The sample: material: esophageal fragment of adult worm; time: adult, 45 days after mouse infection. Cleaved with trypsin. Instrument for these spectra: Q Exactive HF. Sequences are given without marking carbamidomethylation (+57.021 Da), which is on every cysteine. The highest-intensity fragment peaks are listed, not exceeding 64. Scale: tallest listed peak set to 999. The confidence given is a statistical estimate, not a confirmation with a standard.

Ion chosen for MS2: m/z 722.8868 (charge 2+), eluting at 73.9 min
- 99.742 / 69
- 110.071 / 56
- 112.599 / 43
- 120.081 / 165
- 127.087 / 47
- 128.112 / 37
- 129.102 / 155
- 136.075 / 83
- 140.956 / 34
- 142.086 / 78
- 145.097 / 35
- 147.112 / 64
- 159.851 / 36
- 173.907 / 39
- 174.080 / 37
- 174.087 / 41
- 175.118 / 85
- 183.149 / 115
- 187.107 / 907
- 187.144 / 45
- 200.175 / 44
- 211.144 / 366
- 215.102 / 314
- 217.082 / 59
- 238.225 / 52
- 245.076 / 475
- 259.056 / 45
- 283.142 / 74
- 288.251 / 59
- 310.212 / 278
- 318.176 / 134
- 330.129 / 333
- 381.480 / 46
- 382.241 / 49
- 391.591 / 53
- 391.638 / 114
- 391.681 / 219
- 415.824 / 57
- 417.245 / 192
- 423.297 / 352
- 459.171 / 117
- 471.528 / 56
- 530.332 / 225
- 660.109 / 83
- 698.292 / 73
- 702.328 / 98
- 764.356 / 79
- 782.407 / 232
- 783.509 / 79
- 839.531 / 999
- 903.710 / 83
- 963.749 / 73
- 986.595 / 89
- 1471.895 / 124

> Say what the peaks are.
147.112 is y1, 318.176 is y3, 417.245 is y4, 530.332 is y5, 839.531 is y8, 986.595 is y9, 215.102 is b2, 330.129 is b3, 459.171 is b4, 129.102 is y1-18, 187.107 is a2, 183.149 is PL-28 internal, 211.144 is PL internal, 217.082 is DE-28 internal, 245.076 is DE internal, 310.212 is PLV internal, 423.297 is PLVL internal, 120.081 is imm. F

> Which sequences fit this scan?
#1 DVDEFPLVLVGNK, probability 0.99